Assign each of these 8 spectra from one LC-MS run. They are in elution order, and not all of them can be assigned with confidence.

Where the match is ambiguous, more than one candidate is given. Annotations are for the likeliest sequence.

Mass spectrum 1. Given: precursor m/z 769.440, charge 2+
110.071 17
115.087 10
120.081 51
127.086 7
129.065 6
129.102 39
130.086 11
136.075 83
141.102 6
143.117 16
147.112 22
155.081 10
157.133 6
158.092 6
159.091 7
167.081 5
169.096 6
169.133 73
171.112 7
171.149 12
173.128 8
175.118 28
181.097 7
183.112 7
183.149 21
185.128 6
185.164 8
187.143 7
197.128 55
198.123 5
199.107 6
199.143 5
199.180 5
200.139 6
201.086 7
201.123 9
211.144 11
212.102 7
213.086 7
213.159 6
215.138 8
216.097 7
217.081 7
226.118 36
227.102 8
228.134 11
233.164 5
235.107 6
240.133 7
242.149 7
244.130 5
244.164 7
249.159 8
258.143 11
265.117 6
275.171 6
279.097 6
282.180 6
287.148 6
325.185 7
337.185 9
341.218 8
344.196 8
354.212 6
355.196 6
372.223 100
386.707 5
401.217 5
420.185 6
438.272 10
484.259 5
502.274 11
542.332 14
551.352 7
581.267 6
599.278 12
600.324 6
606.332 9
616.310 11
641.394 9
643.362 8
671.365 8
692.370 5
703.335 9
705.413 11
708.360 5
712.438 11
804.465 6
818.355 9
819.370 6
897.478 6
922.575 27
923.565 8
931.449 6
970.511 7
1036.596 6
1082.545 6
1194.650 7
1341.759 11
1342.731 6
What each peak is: 147.11 (y1), 275.17 (y2), 372.22 (y3), 542.33 (y5), 641.39 (y6), 712.44 (y7), 922.58 (y9), 1036.60 (y10), 1341.76 (y13), 197.13 (b2), 344.20 (b3), 401.22 (b4), 502.27 (b5), 616.31 (b6), 897.48 (b9), 129.10 (y1-H2O), 130.09 (y1-NH3), 258.14 (y2-NH3), 354.21 (y3-H2O), 355.20 (y3-NH3), 484.26 (b5-H2O), 599.28 (b6-NH3), 169.13 (a2), 228.13 (int(AVG)), 282.18 (int(PIA)), 325.19 (int(NPI)), 341.22 (int(IAVG)), 420.19 (int(FGTN)), 438.27 (int(PIAVG)), 551.35 (int(PIAVGI)), 120.08 (immonium F)
Top hit: PVFGTNPIAVGIPQK
Confidence: very high, 99%
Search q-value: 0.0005 | Species: Phaeodactylum tricornutum | Order not shown by the fragments: P1-V2, P7-I8, G11-I12

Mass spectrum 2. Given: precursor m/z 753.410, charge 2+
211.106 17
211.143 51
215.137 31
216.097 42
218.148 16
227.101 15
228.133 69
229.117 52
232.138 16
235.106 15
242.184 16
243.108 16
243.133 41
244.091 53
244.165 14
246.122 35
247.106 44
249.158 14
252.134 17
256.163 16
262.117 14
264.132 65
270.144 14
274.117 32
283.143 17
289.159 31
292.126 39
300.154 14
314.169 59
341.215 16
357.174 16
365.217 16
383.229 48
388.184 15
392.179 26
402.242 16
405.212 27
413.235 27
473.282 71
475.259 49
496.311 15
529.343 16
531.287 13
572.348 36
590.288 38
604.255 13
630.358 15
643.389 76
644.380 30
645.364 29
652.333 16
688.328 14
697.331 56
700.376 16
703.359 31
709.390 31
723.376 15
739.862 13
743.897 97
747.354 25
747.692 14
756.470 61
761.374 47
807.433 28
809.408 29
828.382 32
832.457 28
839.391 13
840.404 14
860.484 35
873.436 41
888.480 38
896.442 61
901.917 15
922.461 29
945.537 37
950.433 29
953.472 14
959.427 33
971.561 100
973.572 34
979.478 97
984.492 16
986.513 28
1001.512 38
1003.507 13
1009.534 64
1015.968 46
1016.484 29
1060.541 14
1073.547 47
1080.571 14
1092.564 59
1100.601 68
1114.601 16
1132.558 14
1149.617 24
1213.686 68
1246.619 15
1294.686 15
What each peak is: 232.14 (y2), 289.16 (y3), 402.24 (y4), 473.28 (y5), 572.35 (y6), 643.39 (y7), 756.47 (y8), 971.56 (y10), 1100.60 (y11), 1213.69 (y12), 292.13 (b2), 405.21 (b3), 274.12 (b2-H2O), 388.18 (b3-NH3), 604.26 (b5-NH3), 264.13 (a2), 743.90 (prec-H2O^2+), 228.13 (int(LGG)), 341.22 (int(VALG))
Top hit: QYLESQLAVALGGR as its M+1 isotope
Confidence: very high, 99%
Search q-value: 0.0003 | Species: Phaeodactylum tricornutum | Order not shown by the fragments: Q1-Y2, S5-Q6, G13-R14

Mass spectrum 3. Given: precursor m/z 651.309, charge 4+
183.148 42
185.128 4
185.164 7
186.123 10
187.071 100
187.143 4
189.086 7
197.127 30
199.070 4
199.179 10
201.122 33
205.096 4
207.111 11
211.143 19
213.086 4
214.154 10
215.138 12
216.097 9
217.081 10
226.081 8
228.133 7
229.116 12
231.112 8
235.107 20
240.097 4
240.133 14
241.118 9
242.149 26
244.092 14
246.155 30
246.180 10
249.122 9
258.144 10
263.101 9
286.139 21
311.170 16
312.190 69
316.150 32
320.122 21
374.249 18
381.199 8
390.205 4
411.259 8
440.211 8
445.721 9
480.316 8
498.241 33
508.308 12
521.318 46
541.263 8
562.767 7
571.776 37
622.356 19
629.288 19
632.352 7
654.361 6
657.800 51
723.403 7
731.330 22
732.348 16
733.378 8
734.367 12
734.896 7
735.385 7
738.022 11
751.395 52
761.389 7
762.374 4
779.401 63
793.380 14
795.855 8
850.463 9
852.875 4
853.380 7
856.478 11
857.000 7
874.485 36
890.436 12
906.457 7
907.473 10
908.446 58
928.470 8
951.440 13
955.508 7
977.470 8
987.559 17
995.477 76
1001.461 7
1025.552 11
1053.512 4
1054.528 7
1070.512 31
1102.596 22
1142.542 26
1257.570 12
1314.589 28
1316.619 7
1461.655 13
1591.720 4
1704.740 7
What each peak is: 246.16 (y2), 374.25 (y3), 521.32 (y4), 779.40 (y6), 390.21 (y6^2+), 908.45 (y7), 995.48 (y8), 498.24 (y8^2+), 1142.54 (y9), 571.78 (y9^2+), 1257.57 (y10), 629.29 (y10^2+), 1314.59 (y11), 657.80 (y11^2+), 1461.66 (y12), 731.33 (y12^2+), 795.86 (y13^2+), 1704.74 (y14), 852.88 (y14^2+), 244.09 (b2), 440.21 (b4), 632.35 (y5-H2O), 761.39 (y6-H2O), 762.37 (y6-NH3), 381.20 (y6-H2O^2+), 890.44 (y7-H2O), 445.72 (y7-H2O^2+), 977.47 (y8-H2O), 562.77 (y9-H2O^2+), 226.08 (b2-H2O), 216.10 (a2), 320.12 (int(FGD)), 853.38 (y14^2+ isotope)
Top hit: (+57.02)-DAVPLMTLNEFGDFSEEEFKAR
Confidence: very low, 30%
Other contenders: DAVPLM(+57.02)TLNEFGDFSEEEFKAR (very low, 15%); D(+57.02)AVPLMTLNEFGDFSEEEFKAR (very low, 5%)

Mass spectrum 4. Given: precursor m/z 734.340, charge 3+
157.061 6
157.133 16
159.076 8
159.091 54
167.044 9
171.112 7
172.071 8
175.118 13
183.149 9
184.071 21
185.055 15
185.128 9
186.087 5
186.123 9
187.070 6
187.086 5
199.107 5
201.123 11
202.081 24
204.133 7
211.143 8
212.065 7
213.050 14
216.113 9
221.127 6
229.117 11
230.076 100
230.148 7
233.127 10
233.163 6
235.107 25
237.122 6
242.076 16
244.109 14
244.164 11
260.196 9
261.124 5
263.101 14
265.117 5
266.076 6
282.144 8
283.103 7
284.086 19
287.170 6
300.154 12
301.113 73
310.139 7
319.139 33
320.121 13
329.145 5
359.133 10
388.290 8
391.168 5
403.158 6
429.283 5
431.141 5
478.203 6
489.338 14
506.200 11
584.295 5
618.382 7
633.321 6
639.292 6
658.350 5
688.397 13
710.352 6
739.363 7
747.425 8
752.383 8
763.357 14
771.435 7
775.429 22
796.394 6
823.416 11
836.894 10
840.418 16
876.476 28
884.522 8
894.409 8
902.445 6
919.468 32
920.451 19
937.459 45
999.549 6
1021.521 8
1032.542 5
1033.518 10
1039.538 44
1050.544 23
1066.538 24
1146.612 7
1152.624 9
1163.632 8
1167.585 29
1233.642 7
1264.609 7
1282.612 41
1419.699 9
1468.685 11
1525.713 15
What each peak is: 260.20 (y2), 388.29 (y3), 489.34 (y4), 618.38 (y5), 747.43 (y6), 919.47 (y7), 1066.54 (y8), 1167.59 (y9), 584.30 (y9^2+), 1282.61 (y10), 1468.69 (y11), 1525.71 (y12), 763.36 (y12^2+), 836.89 (y13^2+), 894.41 (y14^2+), 230.08 (b2), 301.11 (b3), 902.45 (y7-NH3), 1264.61 (y10-H2O), 212.07 (b2-H2O), 213.05 (b2-NH3), 283.10 (b3-H2O), 284.09 (b3-NH3), 202.08 (a2), 157.13 (int(AI-CO)), 159.08 (int(DA-CO)), 185.13 (int(AI)), 187.07 (int(DA)), 201.12 (int(ID-CO)), 216.11 (int(GW-CO)), 229.12 (int(ID)), 230.15 (int(TK)), 235.11 (int(DF-CO)), 244.11 (int(GW)), 263.10 (int(DF)), 300.15 (int(DAI)), 320.12 (int(FD(+57.02))), 359.13 (int(GWD)), 403.16 (int(WDT)), 431.14 (int(D(+57.02)EE)), 506.20 (int(DFGW)), 159.09 (immonium W)
Top hit: NDAIDFGWDTFD(+57.02)EETKLK
Confidence: moderate, 70%

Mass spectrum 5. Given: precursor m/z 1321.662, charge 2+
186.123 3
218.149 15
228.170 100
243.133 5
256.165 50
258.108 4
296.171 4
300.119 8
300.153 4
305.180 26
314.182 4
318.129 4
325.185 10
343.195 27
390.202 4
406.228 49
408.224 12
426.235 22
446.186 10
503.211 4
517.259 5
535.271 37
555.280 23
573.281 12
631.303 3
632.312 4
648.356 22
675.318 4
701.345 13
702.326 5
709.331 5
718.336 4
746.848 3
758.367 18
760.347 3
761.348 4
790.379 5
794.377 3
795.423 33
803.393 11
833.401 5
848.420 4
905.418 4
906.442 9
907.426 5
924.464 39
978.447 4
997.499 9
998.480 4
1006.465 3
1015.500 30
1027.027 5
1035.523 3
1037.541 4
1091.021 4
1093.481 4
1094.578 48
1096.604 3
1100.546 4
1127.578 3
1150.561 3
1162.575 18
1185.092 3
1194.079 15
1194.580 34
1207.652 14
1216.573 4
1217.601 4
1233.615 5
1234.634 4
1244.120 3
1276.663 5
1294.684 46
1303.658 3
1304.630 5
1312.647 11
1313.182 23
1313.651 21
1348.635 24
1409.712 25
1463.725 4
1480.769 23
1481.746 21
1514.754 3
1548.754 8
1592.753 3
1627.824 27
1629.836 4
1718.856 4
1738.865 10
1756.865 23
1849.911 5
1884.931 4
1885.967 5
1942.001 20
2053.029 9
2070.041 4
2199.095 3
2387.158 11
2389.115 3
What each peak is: 218.15 (y2), 305.18 (y3), 406.23 (y4), 535.27 (y5), 648.36 (y6), 795.42 (y7), 924.46 (y8), 1037.54 (y9), 1094.58 (y10), 1207.65 (y11), 1294.68 (y12), 1409.71 (y13), 1480.77 (y14), 1627.82 (y15), 1756.87 (y16), 1884.93 (y17), 1942.00 (y18), 2070.04 (y19), 1035.52 (y19^2+), 2199.10 (y20), 1150.56 (y21^2+), 2387.16 (y22), 1194.08 (y22^2+), 256.17 (b2), 343.20 (b3), 573.28 (b5), 701.35 (b6), 758.37 (b7), 1015.50 (b9), 1162.58 (b10), 1233.62 (b11), 1348.64 (b12), 718.34 (b13^2+), 1548.75 (b14), 803.39 (b15^2+), 1718.86 (b16), 517.26 (y5-H2O), 906.44 (y8-H2O), 907.43 (y8-NH3), 1276.66 (y12-H2O), 1463.73 (y14-NH3), 1738.87 (y16-H2O), 2053.03 (y19-NH3), 1091.02 (y20-H2O^2+), 1185.09 (y22-H2O^2+), 325.19 (b3-H2O), 426.24 (b4-H2O), 555.28 (b5-H2O), 997.50 (b9-H2O), 998.48 (b9-NH3), 1216.57 (b11-NH3), 709.33 (b13-H2O^2+), 794.38 (b15-H2O^2+), 228.17 (a2), 1312.65 (prec-H2O^2+), 186.12 (int(GK)), 243.13 (int(IE)), 258.11 (int(EQ)), 300.12 (int(STE-H2O)), 300.15 (int(GIE)), 314.18 (int(QGK)), 318.13 (int(STE)), 390.20 (int(IEF)), 446.19 (int(STEQ)), 1194.58 (y22^2+ isotope)
Top hit: (+57.02)-VVSTEQGKEFADSLGIEFLETSAK
Confidence: moderate, 75%

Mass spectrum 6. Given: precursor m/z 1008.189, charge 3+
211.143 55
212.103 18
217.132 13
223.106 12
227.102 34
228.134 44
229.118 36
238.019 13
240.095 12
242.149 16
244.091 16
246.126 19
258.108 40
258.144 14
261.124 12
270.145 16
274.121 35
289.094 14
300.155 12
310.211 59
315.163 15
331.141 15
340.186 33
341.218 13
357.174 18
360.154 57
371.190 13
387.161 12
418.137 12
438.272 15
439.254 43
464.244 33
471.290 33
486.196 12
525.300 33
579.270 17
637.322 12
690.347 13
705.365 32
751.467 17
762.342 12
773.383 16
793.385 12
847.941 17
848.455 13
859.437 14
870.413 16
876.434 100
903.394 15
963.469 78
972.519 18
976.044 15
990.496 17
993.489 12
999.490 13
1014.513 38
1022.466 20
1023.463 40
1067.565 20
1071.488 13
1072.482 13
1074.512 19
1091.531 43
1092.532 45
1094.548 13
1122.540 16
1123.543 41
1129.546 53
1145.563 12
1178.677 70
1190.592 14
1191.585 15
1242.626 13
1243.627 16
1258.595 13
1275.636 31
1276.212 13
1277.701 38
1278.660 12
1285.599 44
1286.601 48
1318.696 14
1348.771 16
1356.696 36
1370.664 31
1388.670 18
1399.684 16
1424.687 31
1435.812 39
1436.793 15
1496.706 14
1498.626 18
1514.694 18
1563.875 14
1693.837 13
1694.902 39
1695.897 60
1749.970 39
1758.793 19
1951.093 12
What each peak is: 438.27 (y3), 525.30 (y4), 751.47 (y6), 1178.68 (y10), 1348.77 (y12), 1435.81 (y13), 1563.88 (y14), 1749.97 (y16), 387.16 (b3), 1072.48 (b10)
Top hit: EAWSGGENQITVSVQSAVGIEQIISYKK as its M+1 isotope
Confidence: moderate, 80%
Other contenders: EAWSGGEN(+0.98)QITVSVQSAVGIEQIISYKK (very low, 5%)
Species: Phaeodactylum tricornutum

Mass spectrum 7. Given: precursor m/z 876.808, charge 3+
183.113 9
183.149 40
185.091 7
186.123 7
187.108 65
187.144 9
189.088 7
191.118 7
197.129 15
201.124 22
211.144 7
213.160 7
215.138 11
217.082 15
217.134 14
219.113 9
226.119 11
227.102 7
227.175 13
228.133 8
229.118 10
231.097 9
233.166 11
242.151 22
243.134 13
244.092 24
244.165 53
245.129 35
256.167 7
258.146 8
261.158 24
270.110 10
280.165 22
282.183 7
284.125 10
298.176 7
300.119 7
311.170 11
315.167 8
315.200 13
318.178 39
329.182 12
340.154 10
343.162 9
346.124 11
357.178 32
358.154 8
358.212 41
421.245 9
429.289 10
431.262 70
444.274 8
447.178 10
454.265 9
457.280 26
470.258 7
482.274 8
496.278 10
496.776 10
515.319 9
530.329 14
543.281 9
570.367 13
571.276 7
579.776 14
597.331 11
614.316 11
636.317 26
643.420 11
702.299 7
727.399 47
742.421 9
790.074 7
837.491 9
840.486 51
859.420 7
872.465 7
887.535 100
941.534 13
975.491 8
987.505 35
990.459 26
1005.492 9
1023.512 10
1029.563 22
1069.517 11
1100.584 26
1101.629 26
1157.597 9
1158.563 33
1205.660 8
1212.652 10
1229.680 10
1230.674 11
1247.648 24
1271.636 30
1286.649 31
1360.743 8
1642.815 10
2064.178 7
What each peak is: 261.16 (y2), 318.18 (y3), 431.26 (y4), 530.33 (y5), 643.42 (y6), 887.54 (y8), 444.27 (y8^2+), 1101.63 (y10), 1229.68 (y11), 315.17 (b2), 543.28 (b4), 614.32 (b5), 727.40 (b6), 840.49 (b7), 941.53 (b8), 1157.60 (b10), 1286.65 (b11), 1642.82 (b14), 1212.65 (y11-NH3), 343.16 (int(QDV)), 346.12 (int(SEE)), 357.18 (int(LQD)), 358.21 (int(PFL)), 457.28 (int(VPFL)), 570.37 (int(PFLVL)), 1230.67 (y11 isotope)
Top hit: K(+57.02)ELDALLTSEELQDVPFLVLGNK
Confidence: very low, 35%
Other contenders: (+57.02)-KELDALLTSEELQDVPFLVLGNK (very low, 20%); KE(+57.02)LDALLTSEELQDVPFLVLGNK (very low, 20%); KELD(+57.02)ALLTSEELQDVPFLVLGNK (very low, 10%)
Species: Phaeodactylum tricornutum

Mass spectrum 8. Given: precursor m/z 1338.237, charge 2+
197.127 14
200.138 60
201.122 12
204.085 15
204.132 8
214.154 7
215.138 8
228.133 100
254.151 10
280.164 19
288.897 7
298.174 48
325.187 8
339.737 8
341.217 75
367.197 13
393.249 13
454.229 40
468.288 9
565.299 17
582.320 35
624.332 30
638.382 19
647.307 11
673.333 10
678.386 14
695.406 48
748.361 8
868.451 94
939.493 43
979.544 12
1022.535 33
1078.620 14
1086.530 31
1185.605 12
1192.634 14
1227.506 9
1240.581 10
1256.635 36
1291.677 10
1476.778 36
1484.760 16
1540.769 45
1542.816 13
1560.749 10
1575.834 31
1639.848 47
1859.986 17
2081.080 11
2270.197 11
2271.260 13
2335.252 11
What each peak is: 204.13 (y2), 367.20 (y3), 454.23 (y4), 624.33 (y6), 868.45 (y8), 939.49 (y9), 1086.53 (y10), 1185.61 (y11), 1256.64 (y12), 1540.77 (y16), 1639.85 (y17), 228.13 (b2), 341.22 (b3), 638.38 (b6), 1022.54 (y10-CH4SO), 1192.63 (y12-CH4SO), 1476.78 (y16-CH4SO), 1859.99 (y20-CH4SO), 200.14 (a2), 197.13 (int(PV)), 201.12 (int(VT)), 215.14 (int(TL)), 280.16 (int(PVT-H2O)), 298.17 (int(PVT)), 582.32 (int(PVTLGN))
Top hit: NLIPVTLGNIVGGAVAVM(+15.99)APFGLSYGK as its M+1 isotope
Confidence: very high, 98%
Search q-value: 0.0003 | Species: Phaeodactylum tricornutum | Order not shown by the fragments: N1-L2, P4-T6, L7-I10, G12-V15, P20-F21, G22-L23, G26-K27

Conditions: Taxon: Phaeodactylum tricornutum. Peptides were produced with trypsin as the protease. The peptides were measured on Q Exactive Plus.